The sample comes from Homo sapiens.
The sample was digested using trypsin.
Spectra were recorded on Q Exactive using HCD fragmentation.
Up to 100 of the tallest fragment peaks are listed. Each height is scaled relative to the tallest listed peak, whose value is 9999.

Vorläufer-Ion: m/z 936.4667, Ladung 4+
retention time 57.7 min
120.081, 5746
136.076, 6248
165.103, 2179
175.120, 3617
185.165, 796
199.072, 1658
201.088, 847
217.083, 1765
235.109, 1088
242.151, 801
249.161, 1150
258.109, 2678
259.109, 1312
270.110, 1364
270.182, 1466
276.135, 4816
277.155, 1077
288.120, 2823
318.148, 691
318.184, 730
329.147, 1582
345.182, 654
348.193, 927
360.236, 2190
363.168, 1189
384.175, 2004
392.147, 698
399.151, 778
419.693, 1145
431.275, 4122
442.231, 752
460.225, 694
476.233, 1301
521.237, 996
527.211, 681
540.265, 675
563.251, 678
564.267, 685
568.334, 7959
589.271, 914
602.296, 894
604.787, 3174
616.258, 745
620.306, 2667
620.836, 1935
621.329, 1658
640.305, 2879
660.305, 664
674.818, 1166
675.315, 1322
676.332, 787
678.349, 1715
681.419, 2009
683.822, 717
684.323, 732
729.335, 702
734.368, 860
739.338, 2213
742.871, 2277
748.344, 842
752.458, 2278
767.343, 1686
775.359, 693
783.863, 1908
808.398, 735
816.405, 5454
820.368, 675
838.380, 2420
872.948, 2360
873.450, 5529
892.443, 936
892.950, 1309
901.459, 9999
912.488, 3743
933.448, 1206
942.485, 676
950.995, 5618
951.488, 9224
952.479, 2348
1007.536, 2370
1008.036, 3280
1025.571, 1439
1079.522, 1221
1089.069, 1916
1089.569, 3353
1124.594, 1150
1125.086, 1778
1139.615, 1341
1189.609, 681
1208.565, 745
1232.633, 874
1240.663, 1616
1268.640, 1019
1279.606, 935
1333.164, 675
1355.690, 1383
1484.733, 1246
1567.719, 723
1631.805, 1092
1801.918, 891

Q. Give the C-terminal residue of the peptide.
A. Arginine, R.

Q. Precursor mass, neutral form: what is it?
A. The neutral mass is 3741.838 Da, from (m/z − 1.00728) × 4.

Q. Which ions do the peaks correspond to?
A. 120.081 (imm F), 136.076 (imm Y), 175.120 (y1), 199.072 (int SE-H2O), 201.088 (int EA), 217.083 (int SE), 235.109 (int AY), 242.151 (int LQ), 249.161 (int YL-CO), 258.109 (int QE), 259.109 (b2-NH3), 270.110 (int EAS-H2O), 270.182 (int LVG), 276.135 (b2), 277.155 (int YL), 288.120 (int EAS), 318.148 (int AVM[Oxidation]), 318.184 (int GLF), 329.147 (int QEA), 348.193 (int AYL), 360.236 (y2), 363.168 (b3), 392.147 (int FED), 431.275 (y3), 442.231 (int ALQE), 460.225 (int M[Oxidation]ALQ), 521.237 (b5), 568.334 (y4), 602.296 (b6-H2O), 620.306 (b6), 620.836 (y10^2+), 678.349 (y11^2+), 681.419 (y5), 742.871 (y12^2+), 752.458 (y6), 767.343 (b7), 816.405 (y13^2+), 820.368 (b8-H2O), 838.380 (b8), 872.948 (y14^2+), 892.950 (y15-NH3^2+), 901.459 (y15^2+), 912.488 (y7), 933.448 (b9-H2O), 942.485 (y16-NH3^2+), 950.995 (y16^2+), 1007.536 (y17^2+), 1008.036 (y17^2+ isotope), 1025.571 (y8), 1079.522 (b10), 1089.069 (y18^2+), 1089.569 (y18^2+ isotope), 1124.594 (y19^2+), 1125.086 (y19^2+ isotope), 1139.615 (y9), 1208.565 (b11), 1232.633 (y21^2+), 1240.663 (y10), 1279.606 (b12), 1355.690 (y11), 1484.733 (y12), 1631.805 (y13), 1801.918 (y15)

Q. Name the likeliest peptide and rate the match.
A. FQSSAVM[Oxidation]ALQEASEAYLVGLFEDTNLC[Carbamidomethyl]AIHAK[Carbamidomethyl]R - probable

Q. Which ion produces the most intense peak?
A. The peak at m/z 901.459 belongs to y15^2+, i.e. the last 15 residues (GLFEDTNLCAIHAKR), charge 2+.

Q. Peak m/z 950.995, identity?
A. The peak at m/z 950.995 comes from y16^2+, that is, the last 16 residues (VGLFEDTNLCAIHAKR), charge 2+.

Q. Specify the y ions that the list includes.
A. y1, y2, y3, y4, y5, y6, y7, y8, y9, y10, y11, y12, y13, y14, y15, y16, y17, y18, y19 and y21.